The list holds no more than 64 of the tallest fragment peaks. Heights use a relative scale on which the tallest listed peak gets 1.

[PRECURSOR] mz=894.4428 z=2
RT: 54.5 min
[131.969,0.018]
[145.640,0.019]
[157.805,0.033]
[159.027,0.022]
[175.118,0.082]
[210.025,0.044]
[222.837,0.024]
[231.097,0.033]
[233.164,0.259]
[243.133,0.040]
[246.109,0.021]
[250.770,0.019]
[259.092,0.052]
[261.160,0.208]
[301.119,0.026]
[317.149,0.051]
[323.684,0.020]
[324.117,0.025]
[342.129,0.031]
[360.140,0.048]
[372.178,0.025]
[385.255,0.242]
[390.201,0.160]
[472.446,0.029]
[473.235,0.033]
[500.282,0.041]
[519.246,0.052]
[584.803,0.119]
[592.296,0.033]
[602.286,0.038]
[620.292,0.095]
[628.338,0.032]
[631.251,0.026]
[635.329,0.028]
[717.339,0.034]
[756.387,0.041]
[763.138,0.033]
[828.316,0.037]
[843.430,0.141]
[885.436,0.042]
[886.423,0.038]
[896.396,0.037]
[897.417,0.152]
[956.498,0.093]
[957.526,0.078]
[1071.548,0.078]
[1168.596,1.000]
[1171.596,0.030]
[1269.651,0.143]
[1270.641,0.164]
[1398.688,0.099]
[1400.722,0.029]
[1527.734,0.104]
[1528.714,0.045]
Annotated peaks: y1 +R = 175.12 | y3 +PI = 385.26 | y4 +D = 500.28 | y5 +Q = 628.34 | y6 +Q = 756.39 | y7 +S = 843.43 | y8 +L = 956.50 | y9 +D = 1071.55 | y10 +P = 1168.60 | y10(2+) = 584.80 | y11 +T = 1269.65 | y11(2+) = 635.33 | y12 +E = 1398.69 | y13 +E = 1527.73 | b2 +FL = 261.16 | b3 +E = 390.20 | b4 +E = 519.25 | b5 +T = 620.29 | b6 +P = 717.34 | b5-H2O = 602.29 | a2 = 233.16 | a5 = 592.30 | precursor-H2O(2+) = 885.44 | int(ET) = 231.10 | int(LE) = 243.13 | int(EE) = 259.09 | int(EET-H2O) = 342.13 | int(EET) = 360.14 | int(LEE) = 372.18
Proposed peptides:
#1 FLEETPDLSQQDPIR, 0.99
PTMs: none; Chemical formula: C78H122N20O28; Calculated mass: 1786.8737 Da; Share of listed intensity explained: 76%; Bond coverage: 12 of 14; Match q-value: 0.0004; Protein: Bacterial ferritin (bfrA, P24602); Residues: 64-78; Species: Synechocystis sp.; Neutral mass: 1786.871 Da

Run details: Species: Synechocystis sp. PCC 6803 substr. GT-S. Experimental condition: treatment: BS3 chemical cross-linking. Digestion enzyme: trypsin. These spectra were measured on Q Exactive HF.